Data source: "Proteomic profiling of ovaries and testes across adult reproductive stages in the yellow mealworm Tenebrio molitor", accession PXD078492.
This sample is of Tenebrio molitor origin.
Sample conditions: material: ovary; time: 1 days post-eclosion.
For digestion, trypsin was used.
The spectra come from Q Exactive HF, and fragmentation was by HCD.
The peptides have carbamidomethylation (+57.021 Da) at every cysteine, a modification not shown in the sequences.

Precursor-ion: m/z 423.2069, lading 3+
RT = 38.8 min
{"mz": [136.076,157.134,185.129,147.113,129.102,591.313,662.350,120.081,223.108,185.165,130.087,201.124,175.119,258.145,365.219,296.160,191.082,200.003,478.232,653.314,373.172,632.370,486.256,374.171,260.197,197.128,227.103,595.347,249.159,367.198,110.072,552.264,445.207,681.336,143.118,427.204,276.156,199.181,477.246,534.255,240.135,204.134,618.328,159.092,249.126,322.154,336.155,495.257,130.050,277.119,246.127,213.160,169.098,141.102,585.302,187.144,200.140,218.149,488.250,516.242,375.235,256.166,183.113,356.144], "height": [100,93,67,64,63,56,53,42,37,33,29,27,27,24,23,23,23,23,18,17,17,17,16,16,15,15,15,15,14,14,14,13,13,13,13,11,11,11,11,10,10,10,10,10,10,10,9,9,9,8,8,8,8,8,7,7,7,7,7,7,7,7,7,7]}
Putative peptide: KEDLETEFEK (prob. 99%)
Molecular formula: C55H86N12O22
Calculated mass: 1266.5980 Da
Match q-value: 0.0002
From protein: Mediator of RNA polymerase II transcription subunit 17 (MED17, A0A8J6LEU8)
Protein positions: 582-591
Residues the ladder does not order: K1-E2, E7-F8
Assignments: 120.081 (F immonium); 129.102 (y1-H2O); 130.087 (y1-NH3); 147.113 (y1); 240.135 (b2-H2O); 258.145 (b2); 276.156 (y2); 356.144 (b3-NH3); 373.172 (b3); 486.256 (b4); 534.255 (y4-H2O); 552.264 (y4); 653.314 (y5)